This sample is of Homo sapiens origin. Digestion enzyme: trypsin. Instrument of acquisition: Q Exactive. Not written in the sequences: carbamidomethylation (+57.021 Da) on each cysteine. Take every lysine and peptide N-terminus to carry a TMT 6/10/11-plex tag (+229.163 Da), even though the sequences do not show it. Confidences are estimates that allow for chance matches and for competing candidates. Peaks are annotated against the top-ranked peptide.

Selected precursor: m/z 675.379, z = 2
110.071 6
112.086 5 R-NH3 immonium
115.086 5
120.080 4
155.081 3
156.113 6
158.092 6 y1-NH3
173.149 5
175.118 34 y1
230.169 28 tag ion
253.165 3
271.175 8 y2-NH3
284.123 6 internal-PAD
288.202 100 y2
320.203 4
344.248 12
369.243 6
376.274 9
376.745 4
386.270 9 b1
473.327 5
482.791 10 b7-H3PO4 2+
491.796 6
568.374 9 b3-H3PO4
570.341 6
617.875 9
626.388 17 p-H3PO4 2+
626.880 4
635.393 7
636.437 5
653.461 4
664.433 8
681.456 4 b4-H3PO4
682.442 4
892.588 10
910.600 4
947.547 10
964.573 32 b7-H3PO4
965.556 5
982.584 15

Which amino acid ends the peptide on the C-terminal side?
It is arginine (R).

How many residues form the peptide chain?
A total of 9 residues.

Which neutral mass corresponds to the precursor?
Evaluating 2 × (m/z − 1.00728) gives 1348.743 Da.

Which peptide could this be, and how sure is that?
RLS(+79.97)LPADIR
Confidence in the match: almost certain
Runners-up: none in contention